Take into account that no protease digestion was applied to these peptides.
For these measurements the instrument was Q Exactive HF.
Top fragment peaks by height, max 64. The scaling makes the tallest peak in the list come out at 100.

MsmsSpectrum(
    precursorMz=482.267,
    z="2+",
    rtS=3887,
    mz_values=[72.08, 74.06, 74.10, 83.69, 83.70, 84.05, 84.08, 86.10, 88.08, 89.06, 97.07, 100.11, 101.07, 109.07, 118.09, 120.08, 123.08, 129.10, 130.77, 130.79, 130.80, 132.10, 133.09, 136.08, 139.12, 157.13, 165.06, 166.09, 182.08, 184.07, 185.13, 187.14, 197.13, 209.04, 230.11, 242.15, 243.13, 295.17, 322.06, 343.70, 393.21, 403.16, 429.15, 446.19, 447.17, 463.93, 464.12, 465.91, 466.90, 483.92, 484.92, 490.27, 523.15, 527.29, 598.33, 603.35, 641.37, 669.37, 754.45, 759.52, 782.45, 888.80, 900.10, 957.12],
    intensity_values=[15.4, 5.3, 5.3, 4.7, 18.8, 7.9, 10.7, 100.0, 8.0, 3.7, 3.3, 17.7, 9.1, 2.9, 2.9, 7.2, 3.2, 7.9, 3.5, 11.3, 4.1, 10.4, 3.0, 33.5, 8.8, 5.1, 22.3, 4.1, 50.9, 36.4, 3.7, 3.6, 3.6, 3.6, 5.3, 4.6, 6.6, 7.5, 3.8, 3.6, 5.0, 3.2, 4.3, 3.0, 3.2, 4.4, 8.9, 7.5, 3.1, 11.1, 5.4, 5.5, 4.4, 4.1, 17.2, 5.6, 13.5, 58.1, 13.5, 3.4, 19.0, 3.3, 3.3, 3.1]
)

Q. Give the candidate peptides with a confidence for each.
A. GARELAALY
How sure: 0.98
Other contenders: none

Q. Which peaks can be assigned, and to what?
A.
182.08 y1
295.17 y2
527.29 b5
598.33 b6
669.37 b7
782.45 b8
101.07 a2
641.37 a7
754.45 a8
157.13 int LA-CO
185.13 int LA
243.13 int EL
84.05 E-H2O immonium
86.10 L/I immonium
136.08 Y immonium

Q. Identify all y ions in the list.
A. y1 and y2.